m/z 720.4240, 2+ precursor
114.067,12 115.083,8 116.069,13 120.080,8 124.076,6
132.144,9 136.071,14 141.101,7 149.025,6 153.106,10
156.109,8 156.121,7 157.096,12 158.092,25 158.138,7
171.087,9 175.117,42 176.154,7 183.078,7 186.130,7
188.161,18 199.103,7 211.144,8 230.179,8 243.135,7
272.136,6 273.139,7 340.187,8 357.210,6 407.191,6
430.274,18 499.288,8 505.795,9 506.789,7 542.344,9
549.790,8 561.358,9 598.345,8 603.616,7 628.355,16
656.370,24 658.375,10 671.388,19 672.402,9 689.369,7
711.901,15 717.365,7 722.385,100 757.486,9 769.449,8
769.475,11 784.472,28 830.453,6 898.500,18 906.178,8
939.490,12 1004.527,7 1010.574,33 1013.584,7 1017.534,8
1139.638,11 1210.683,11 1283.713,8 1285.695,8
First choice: [+229.1629]-AQIELPELAAR (0.99)
Molecular formula: C61[13C]4H111N16[15N]O19
Monoisotopic mass: 1438.8347 Da
Mass error: -0.8 ppm
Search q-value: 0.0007
Observed mass: 1438.833 Da
Residues the ladder does not order: Q2-I3, P6-E7, L8-A10
Peak assignments:
ion	m/z
y1-NH3+	158.092
y1+	175.117
int. ELP	340.187
y4+	430.274
b3+	542.344
y6+	656.370
b4+	671.388
precursor-NH3++	711.901
y7+	769.449
b5+	784.472
y8+	898.500
b7+	1010.574
y10+	1139.638

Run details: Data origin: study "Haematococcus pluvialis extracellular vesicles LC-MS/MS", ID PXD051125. Sample conditions: organism: Haematococcus pluvialis; material: extracellular vesicles from culture medium; treatment: high light (350 µmol/m2/s) and sodium acetate (45 mM) stress; extract: exosome protein extraction kit, tryptic peptides; method: TMT labelling, HPLC fractionation, LC-MS/MS. Digested with trypsin.